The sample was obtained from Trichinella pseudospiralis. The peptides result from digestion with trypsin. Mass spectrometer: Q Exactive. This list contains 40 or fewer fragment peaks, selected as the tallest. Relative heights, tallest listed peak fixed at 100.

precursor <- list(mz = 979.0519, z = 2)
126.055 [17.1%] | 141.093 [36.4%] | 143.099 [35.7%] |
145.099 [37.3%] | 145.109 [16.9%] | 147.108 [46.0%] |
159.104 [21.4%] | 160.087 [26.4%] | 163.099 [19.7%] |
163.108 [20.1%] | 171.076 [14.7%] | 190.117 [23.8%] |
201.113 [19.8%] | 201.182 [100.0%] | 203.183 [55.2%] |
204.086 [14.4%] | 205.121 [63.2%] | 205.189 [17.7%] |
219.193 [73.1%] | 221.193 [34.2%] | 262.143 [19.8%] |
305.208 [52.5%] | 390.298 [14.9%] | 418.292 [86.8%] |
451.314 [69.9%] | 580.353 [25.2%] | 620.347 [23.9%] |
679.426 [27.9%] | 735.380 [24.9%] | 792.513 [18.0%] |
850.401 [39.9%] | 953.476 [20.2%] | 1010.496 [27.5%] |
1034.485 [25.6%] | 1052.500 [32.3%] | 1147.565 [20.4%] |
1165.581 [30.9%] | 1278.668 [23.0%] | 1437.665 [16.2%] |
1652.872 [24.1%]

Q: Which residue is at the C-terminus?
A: K = lysine.

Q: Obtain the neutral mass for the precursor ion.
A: 1956.089 Da, the result of (m/z minus 1.00728) times 2.

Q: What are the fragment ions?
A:
y1 451.314
y2 580.353
y3 679.426
y4 792.513
b1 418.292
b3 620.347
b4 735.380
b5 850.401
b7 1052.500
b8 1165.581
b9 1278.668
b7-H2O 1034.485
b8-H2O 1147.565
a1 390.298
intact tag 305.208

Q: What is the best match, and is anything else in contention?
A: (+304.21)-ISDDDTTIIVEK(+304.21) (0.99)

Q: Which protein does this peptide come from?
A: Actin-depolymerizing factor 2, isoform c (unc-60, A0A0V0YLH0), residues 243 to 254.

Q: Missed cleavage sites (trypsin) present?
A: Missed sites: 0.

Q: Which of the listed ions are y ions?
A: y1, y2, y3 and y4.